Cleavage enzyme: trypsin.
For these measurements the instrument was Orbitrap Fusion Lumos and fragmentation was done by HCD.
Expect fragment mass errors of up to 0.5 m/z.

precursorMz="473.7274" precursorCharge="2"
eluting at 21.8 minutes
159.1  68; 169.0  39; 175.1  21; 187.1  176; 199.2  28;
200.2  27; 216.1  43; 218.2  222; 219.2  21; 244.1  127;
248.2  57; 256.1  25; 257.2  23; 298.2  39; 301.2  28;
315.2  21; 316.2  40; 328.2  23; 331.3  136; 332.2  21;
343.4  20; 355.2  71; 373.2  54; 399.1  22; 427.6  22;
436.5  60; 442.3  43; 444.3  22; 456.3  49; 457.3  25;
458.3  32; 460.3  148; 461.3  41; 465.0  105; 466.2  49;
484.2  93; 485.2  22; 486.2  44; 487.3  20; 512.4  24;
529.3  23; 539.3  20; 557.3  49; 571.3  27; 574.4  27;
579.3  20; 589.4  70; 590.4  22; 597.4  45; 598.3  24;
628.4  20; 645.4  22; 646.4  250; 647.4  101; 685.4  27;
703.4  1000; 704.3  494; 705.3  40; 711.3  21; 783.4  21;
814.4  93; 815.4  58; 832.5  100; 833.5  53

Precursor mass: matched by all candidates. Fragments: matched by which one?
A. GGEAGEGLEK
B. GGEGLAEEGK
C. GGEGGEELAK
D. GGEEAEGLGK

(C)
Tally of matched b and y ions: 5 for A, 6 for B, 10 for C and 6 for D.

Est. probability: 99%
Labelled peaks:
703.4	y7
704.3	y7+i
646.4	y6
218.2	y2
460.3	y4
331.3	y3
244.1	b3
465.0	p-H2O(2+)
647.4	y6+i
832.5	y8
814.4	y8-H2O
589.4	y5
833.5	y8+i
442.3	y4-H2O
216.1	a3
461.3	y4+i
301.2	b4
685.4	y7-H2O
571.3	y5-H2O
590.4	y5+i
711.3	b8-H2O
628.4	y6-H2O